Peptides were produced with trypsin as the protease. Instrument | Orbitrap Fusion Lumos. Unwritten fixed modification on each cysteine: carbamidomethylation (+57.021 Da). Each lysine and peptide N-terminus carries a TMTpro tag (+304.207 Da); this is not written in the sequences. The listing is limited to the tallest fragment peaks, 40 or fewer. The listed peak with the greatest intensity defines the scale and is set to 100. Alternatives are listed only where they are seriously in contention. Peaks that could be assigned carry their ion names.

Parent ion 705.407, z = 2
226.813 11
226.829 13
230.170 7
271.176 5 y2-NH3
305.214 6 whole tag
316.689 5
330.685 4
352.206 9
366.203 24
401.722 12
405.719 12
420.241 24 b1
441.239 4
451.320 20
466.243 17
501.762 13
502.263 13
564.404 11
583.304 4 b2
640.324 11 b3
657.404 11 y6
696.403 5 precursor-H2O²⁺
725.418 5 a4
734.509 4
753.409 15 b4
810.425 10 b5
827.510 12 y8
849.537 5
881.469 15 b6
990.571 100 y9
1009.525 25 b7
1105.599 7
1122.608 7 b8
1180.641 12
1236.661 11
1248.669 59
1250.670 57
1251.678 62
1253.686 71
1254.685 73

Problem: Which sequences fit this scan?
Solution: DYGIGAQILR
Chance of being right: 99%
Close rivals: none

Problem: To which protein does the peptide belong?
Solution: 3,4-dihydroxy-2-butanone 4-phosphate synthase (ribA, Q6MIV8), residues 327 to 336.